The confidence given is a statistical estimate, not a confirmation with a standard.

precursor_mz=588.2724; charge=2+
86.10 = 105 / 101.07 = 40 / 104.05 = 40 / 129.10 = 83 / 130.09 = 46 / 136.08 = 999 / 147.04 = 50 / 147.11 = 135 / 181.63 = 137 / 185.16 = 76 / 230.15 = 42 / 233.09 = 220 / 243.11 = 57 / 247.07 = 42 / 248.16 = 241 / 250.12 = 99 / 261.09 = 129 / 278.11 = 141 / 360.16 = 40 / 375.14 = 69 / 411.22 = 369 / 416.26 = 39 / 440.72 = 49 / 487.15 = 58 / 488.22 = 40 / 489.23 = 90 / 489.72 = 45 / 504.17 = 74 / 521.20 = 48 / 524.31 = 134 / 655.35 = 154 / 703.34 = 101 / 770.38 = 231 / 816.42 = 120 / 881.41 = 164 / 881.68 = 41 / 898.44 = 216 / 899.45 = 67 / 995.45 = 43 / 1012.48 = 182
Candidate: YNQDMIYTK (very high, 99%)
Modifications: none
Formula: C52H78N12O17S
Mass error: -2.2 ppm
Intensity explained: 79%
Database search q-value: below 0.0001
Neutral mass: 1174.530 Da
Stretches of unproven order: none
Ions assigned: 86.10 [Imm-L/I], 101.07 [Imm-Q], 104.05 [Imm-M], 129.10 [y1-H2O], 130.09 [y1-NH3], 136.08 [Imm-Y], 147.11 [y1], 230.15 [y2-H2O], 243.11 [internal NQ], 247.07 [internal DM], 248.16 [y2], 250.12 [a2], 261.09 [b2-NH3], 278.11 [b2], 360.16 [internal DMI], 375.14 [internal QDM], 411.22 [y3], 440.72 [y7-H2O++], 504.17 [b4-NH3], 521.20 [b4], 524.31 [y4], 655.35 [y5], 770.38 [y6], 881.41 [y7-NH3], 898.44 [y7], 995.45 [y8-NH3], 1012.48 [y8]

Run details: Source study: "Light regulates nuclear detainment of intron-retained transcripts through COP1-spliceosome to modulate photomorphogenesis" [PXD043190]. Species sampled: Arabidopsis thaliana. Experimental condition: genotype: DCS1 overexpression (YFP tag); treatment: immunoprecipitation bait DCS1 (YFP tag). Protease used: trypsin. Fragmentation was carried out by HCD, with Orbitrap Fusion as the instrument.